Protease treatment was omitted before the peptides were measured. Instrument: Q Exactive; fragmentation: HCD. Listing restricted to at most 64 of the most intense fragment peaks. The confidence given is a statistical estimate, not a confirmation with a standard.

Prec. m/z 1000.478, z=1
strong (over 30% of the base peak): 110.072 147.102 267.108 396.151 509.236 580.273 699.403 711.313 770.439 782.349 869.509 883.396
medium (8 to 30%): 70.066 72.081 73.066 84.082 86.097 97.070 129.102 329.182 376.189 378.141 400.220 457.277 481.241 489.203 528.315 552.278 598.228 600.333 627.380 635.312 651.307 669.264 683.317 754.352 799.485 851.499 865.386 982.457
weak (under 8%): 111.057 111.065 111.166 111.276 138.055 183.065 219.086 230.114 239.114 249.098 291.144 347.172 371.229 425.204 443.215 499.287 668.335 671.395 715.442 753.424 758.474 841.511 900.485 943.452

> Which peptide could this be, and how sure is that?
{"HEEIAMATV": "99%"}

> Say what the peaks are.
72.081 -> imm V; 86.097 -> imm L/I; 110.072 -> imm H; 239.114 -> a2; 267.108 -> b2; 396.151 -> b3; 443.215 -> int EEIA; 481.241 -> a4; 509.236 -> b4; 552.278 -> a5; 580.273 -> b5; 683.317 -> a6; 711.313 -> b6; 754.352 -> a7; 782.349 -> b7; 865.386 -> b8-H2O; 883.396 -> b8; 982.457 -> prec-H2O

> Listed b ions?
b2, b3, b4, b5, b6, b7 and b8.